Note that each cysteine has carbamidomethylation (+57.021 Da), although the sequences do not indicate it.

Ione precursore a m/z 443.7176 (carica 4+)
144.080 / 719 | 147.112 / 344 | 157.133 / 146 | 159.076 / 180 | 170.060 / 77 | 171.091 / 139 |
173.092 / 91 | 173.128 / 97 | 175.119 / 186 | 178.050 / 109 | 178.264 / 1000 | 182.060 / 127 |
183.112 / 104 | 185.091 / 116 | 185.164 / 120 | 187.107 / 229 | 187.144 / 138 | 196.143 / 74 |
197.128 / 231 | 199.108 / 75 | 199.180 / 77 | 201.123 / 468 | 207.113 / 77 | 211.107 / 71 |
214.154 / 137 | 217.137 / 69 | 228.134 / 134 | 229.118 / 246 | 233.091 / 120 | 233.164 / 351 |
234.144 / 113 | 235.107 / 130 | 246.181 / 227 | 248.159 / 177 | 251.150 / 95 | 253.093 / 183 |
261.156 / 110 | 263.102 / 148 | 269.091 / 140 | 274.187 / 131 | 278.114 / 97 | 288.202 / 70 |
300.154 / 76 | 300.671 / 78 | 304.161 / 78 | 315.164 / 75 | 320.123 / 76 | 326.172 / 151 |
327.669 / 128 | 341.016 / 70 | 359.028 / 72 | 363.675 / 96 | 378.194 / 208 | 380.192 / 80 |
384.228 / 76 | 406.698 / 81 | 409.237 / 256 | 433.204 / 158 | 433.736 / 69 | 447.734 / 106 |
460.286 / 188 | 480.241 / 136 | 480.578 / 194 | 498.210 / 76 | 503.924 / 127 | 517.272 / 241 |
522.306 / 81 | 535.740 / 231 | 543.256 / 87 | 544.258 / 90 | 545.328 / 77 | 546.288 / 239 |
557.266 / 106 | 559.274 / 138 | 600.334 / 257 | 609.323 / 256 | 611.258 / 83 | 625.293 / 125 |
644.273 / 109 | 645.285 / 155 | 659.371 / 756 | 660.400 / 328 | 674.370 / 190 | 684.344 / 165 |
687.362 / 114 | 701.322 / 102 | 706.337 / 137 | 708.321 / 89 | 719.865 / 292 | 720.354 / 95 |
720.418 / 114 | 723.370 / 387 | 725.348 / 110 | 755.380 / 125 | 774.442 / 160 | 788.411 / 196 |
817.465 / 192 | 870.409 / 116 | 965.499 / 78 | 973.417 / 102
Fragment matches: 175.119 [y1], 235.107 [a2], 263.102 [b2], 274.187 [y2], 327.669 [y5++], 378.194 [y6++], 480.241 [y12+++], 480.578 [y12+++ isotope], 503.924 [y13+++], 517.272 [y4], 719.865 [y12++], 755.380 [y6], 870.409 [y7]
Putative peptide: FDAPFRPADTHNEVR [probable, 90%]
Modified residues: none | Elemental formula: C78H114N24O24 | Calculated mass: 1770.8438 Da | Bonds covered: 8 of 14 | Protein: Metabotropic glutamate receptor 2 (GRM2, A0A096NYH1) | Position in protein: 428-442

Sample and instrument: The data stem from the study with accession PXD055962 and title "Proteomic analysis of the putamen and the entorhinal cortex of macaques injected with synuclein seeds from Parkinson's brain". Sample conditions: organism: Papio (baboon). Enzymatic digestion was performed using trypsin. Fragmentation by HCD; spectra measured on Orbitrap Fusion Lumos.